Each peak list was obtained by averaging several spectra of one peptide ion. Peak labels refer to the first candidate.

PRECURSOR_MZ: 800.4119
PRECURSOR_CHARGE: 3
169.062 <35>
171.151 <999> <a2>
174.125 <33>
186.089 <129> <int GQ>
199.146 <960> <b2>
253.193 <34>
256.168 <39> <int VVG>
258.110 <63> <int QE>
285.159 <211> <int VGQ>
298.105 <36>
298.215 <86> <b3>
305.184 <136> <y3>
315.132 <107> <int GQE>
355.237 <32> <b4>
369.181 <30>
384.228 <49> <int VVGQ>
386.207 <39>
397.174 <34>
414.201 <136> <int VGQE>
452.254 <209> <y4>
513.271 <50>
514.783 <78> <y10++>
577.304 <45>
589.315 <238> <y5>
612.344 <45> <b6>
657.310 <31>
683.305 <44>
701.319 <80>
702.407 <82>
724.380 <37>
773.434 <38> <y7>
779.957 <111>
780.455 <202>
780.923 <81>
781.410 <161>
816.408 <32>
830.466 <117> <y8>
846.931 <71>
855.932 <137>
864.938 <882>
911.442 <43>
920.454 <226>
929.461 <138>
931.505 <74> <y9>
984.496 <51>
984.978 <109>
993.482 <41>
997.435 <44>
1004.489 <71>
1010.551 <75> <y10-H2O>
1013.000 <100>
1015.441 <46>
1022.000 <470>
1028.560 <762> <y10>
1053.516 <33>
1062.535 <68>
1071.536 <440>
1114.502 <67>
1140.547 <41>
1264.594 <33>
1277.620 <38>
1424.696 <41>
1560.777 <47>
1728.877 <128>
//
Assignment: VVVGQEPACVKTC(cam)PTGAIHFGTK (prob. 99%)
PTMs: carbamidomethylation on C13
Backbone bonds with an ion: 11 of 22
Organism: Escherichia coli

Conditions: Sampled organism(s): Escherichia coli. The experiment used HCD for fragmentation.